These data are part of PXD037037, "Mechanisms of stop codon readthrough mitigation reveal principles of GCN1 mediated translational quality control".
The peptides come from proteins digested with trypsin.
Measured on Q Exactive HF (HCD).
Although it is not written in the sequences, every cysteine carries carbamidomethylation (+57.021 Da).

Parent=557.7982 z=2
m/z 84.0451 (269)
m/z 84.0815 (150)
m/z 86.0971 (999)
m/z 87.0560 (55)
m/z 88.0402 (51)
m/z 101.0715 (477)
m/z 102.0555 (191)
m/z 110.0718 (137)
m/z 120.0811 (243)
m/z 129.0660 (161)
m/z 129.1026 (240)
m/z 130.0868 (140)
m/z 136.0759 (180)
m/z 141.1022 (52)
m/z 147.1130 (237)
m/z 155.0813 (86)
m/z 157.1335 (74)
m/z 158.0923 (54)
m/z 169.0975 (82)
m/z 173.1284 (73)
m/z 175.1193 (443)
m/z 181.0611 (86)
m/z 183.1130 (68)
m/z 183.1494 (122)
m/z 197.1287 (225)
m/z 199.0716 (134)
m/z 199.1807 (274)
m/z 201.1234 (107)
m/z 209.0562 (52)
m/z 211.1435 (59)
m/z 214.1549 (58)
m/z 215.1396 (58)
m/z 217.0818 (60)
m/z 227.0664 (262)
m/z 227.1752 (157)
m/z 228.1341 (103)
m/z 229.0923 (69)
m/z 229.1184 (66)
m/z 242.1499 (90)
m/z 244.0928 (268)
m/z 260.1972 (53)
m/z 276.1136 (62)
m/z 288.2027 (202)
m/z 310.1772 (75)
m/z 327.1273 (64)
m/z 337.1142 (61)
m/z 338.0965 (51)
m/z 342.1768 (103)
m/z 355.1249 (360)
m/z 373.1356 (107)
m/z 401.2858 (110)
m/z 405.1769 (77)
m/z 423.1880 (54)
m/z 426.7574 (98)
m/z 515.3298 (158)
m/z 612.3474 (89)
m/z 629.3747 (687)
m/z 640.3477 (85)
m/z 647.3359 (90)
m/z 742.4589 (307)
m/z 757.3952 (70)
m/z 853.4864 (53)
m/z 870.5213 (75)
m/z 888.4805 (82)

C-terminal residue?
Arginine (R)

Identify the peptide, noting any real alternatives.
EDQINNLLR - very strong, 99%

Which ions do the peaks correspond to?
86.0971 → L/I immonium
629.3747 → y5
101.0715 → Q immonium
175.1193 → y1
355.1249 → b3-H2O
742.4589 → y6
199.1807 → int(LL-CO)
84.0451 → E-H2O immonium
244.0928 → int(DQ)
227.0664 → b2-H2O
288.2027 → y2
102.0555 → a1
515.3298 → y4
227.1752 → int(LL)
401.2858 → y3
373.1356 → b3
228.1341 → int(IN)
342.1768 → int(INN)
242.1499 → int(QI)
612.3474 → y5-NH3
870.5213 → y7
229.0923 → int(NN)
217.0818 → a2
214.1549 → int(QI-CO)
87.0560 → N immonium
158.0923 → y1-NH3
853.4864 → y7-NH3
88.0402 → D immonium

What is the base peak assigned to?
m/z 86.0971: L/I immonium, the immonium ion of leucine or isoleucine.